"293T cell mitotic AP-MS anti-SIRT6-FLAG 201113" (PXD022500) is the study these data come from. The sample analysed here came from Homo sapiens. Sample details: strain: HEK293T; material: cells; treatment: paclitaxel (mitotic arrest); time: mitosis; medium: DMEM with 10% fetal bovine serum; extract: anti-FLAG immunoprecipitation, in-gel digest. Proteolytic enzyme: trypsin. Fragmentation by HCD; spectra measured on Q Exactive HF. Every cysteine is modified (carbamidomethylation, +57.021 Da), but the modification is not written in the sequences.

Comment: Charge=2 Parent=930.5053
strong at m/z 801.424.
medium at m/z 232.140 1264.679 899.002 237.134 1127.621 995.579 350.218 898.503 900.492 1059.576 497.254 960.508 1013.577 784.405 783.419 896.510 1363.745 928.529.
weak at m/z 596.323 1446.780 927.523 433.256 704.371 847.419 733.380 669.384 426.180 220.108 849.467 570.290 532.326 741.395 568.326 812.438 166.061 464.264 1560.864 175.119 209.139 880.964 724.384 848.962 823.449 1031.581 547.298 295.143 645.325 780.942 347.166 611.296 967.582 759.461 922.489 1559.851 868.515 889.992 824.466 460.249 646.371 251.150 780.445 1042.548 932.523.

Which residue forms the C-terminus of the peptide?
Residue: arginine (R).

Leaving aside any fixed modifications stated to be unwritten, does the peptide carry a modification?
Yes. Modification list: oxidation on M4.

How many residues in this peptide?
Residues: 16.

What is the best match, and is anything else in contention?
1. VHLM[Oxidation]VHNLVPPFLDGR, near certain

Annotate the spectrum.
[(801.42, "y(7)"), (232.14, "y(2)"), (1264.68, "y(11)"), (899.00, "parent-CH4SO^2+ 13C"), (237.13, "b(2)"), (1127.62, "y(10)"), (995.58, "b(9)-CH4SO"), (350.22, "b(3)"), (898.50, "parent-CH4SO^2+"), (900.49, "y(8)"), (1059.58, "b(9)"), (497.25, "b(4)"), (960.51, "b(8)"), (1013.58, "y(9)"), (784.41, "y(7)-NH3"), (783.42, "y(7)-H2O"), (896.51, "b(8)-CH4SO"), (1363.75, "y(12)"), (596.32, "b(5)"), (1446.78, "y(13)-CH4SO"), (433.26, "b(4)-CH4SO"), (704.37, "y(6)"), (847.42, "b(7)"), (733.38, "b(6)"), (669.38, "b(6)-CH4SO"), (849.47, "y(15)-CH4SO^2+ 13C"), (570.29, "int(PPFLD)"), (532.33, "b(5)-CH4SO"), (568.33, "a(5)"), (812.44, "y(14)^2+"), (464.26, "int(VHNL)"), (175.12, "y(1)"), (209.14, "a(2)"), (880.96, "y(15)^2+"), (848.96, "y(15)-CH4SO^2+"), (1031.58, "a(9)"), (347.17, "y(3)"), (460.25, "y(4)"), (251.15, "int(HL)"), (1042.55, "b(9)-NH3")]

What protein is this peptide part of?
Pre-mRNA-splicing factor ATP-dependent RNA helicase PRP16 (DHX38, Q92620), residues 405 to 420.

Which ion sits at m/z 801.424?
m/z 801.424, ion y(7), the last 7 residues (PPFLDGR), charge 1+.

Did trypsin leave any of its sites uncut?
No, none.

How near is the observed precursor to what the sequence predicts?
+4.5 ppm, based on a calculated m/z of 930.5011.